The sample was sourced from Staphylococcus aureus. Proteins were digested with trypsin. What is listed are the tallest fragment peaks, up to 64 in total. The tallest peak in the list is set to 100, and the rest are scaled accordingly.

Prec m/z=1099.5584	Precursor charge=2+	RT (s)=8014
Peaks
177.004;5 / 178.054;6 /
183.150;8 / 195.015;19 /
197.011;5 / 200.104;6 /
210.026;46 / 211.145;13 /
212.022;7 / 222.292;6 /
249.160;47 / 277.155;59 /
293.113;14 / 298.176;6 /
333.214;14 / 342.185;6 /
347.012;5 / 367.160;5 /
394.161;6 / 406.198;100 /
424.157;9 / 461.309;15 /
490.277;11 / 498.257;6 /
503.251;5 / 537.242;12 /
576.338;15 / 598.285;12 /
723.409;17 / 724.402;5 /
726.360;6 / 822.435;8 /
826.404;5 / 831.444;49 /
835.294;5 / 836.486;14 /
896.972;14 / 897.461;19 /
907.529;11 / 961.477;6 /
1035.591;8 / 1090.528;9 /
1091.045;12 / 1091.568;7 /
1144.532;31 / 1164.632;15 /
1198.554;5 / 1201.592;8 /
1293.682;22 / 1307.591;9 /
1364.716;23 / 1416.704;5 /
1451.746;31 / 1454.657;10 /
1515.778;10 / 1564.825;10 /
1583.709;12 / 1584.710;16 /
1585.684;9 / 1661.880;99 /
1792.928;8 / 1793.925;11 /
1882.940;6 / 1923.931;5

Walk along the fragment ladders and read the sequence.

Precursor (2+) at m/z 1099.5584: neutral mass 2197.102 Da.

y series | from C-terminus | start H2O + H+ (19.018):
y? 333.214: +314.196 = a stretch of undetermined residues
y? 461.309: +128.095 = K
y? 576.338: +115.029 = D
y? 723.409: +147.071 = F
y? 836.486: +113.077 = L/I
y? 907.529: +71.043 = A
y? 1035.591: +128.062 = Q
y? 1164.632: +129.041 = E
y? 1293.682: +129.050 = E
y? 1364.716: +71.034 = A
y? 1451.746: +87.030 = S
y? 1564.825: +113.079 = L/I
y? 1661.880: +97.055 = P
y? 1792.928: +131.048 = M
Subtracting the last y ion from MH+: 405.18 = a stretch of undetermined residues

The b series is read from the N-terminus and starts from a proton (1.007):
b2 277.155: +276.148 = possibly L/I + Y (order not shown)
b3 406.198: +129.043 = E
b4 537.242: +131.044 = M

Combined: (276.148 Da)EMPLSAEEQALFDK(314.196 Da). These steps give only the mass of each gap. Any L could be I.

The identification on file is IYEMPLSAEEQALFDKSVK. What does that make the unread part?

276.148: IY, 276.147 by calculation
314.196: SVK, 314.195 by calculation
Its calculated mass is 2197.098 Da, and the precursor gives 2197.102.

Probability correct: 0.99
Labelled peaks: y3 = 333.214, y4 = 461.309, y5 = 576.338, y6 = 723.409, y7 = 836.486, y8 = 907.529, y9 = 1035.591, y10 = 1164.632, y11 = 1293.682, y12 = 1364.716, y13 = 1451.746, y14 = 1564.825, y15 = 1661.880, y15++ = 831.444, y16 = 1792.928, y16++ = 896.972, y17++ = 961.477, b2 = 277.155, b3 = 406.198, b4 = 537.242, y15-H2O++ = 822.435, a2 = 249.160, precursor-NH3++ = 1091.045, PL-CO internal = 183.150, QA internal = 200.104, PL internal = 211.145, YE internal = 293.113, PLS internal = 298.176, MPL internal = 342.185, YEM internal = 424.157, PLSAE internal = 498.257, y16 isotope = 1793.925